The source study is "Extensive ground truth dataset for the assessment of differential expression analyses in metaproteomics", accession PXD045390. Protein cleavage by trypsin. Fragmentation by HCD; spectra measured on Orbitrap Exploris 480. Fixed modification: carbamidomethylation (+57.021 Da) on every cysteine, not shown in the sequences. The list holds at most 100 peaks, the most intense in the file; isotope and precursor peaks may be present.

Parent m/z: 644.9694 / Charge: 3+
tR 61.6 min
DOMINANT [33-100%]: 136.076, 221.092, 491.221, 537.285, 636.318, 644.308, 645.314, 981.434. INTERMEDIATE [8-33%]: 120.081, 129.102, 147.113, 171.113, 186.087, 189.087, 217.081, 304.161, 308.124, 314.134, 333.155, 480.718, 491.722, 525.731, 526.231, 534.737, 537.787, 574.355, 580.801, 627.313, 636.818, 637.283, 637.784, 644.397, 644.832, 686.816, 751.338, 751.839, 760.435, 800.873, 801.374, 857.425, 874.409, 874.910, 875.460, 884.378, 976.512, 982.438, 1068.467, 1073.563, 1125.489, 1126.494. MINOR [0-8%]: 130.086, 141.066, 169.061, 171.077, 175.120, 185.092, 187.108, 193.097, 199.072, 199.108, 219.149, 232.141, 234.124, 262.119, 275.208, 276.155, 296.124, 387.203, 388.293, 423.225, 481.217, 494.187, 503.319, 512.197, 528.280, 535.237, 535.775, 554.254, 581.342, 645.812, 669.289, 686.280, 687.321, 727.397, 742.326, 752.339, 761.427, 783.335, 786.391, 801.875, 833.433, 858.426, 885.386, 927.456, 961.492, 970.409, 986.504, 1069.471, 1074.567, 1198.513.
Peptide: ANFVEVPTDCPQRDER (confident)
Mods: only the fixed ones | Precursor error: +3.5 ppm | Intensity explained: 19%
Peak annotations: [(175.120, "y(1)"), (304.161, "y(2)"), (480.718, "y(7)(2+)"), (637.283, "y(10)(2+)"), (686.816, "y(11)(2+)"), (751.338, "y(12)(2+)"), (800.873, "y(13)(2+)"), (874.409, "y(14)(2+)"), (186.087, "b(2)"), (333.155, "b(3)"), (742.326, "y(12)-H2O(2+)"), (169.061, "b(2)-NH3"), (120.081, "imm. F"), (481.217, "y(7)(2+) 13C"), (637.784, "y(10)(2+) 13C"), (687.321, "y(11)(2+) 13C"), (751.839, "y(12)(2+) 13C"), (752.339, "y(12)(2+) 13C2"), (801.374, "y(13)(2+) 13C"), (801.875, "y(13)(2+) 13C2"), (874.910, "y(14)(2+) 13C")]
Likely co-fragmented peptide: YGSPTNDMFEK (2+, m/z 644.78): y(1) 147.113, b(2) 221.092, y(2) 276.155, b(3) 308.124, y(3) 423.225, y(5) 669.289, y(6) 783.335, y(7) 884.378, y(8) 981.434, y(9) 1068.467, y(10) 1125.489